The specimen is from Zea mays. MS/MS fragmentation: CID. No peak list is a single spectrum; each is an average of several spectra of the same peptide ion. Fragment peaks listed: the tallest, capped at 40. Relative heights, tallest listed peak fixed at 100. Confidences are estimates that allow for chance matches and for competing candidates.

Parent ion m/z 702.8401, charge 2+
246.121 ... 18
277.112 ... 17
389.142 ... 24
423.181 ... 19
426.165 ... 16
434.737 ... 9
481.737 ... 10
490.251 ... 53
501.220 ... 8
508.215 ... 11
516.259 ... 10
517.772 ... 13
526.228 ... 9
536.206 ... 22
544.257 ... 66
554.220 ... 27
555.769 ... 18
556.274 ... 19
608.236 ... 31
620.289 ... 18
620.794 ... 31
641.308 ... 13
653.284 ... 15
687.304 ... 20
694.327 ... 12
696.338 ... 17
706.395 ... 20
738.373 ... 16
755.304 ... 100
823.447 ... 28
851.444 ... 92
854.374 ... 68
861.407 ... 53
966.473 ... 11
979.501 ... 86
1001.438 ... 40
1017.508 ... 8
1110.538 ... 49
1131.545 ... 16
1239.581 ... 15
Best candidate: SWNRPPIQMEF - 99%
Modifications: none | Elemental formula: C64H93N17O17S | Theoretical neutral mass: 1403.6656 Da | Matched intensity: 63% | Cleavages seen: 8 of 10 | Order not fixed by the main ion series: S1-W2, P6-I7
Peak labels:
  426.165 y3
  554.220 y4
  861.407 y7
  1017.508 y8
  1131.545 y9
  544.257 b4
  641.308 b5
  851.444 b7
  979.501 b8
  490.251 b8++
  1110.538 b9
  555.769 b9++
  1239.581 b10
  620.289 b10++
  277.112 y2-H2O
  536.206 y4-H2O
  481.737 b8-NH3++
  246.121 a2
  516.259 a4
  823.447 a7
  694.327 prec-NH3++
  389.142 QME internal
  696.338 PPIQME internal
  556.274 b9++ 13C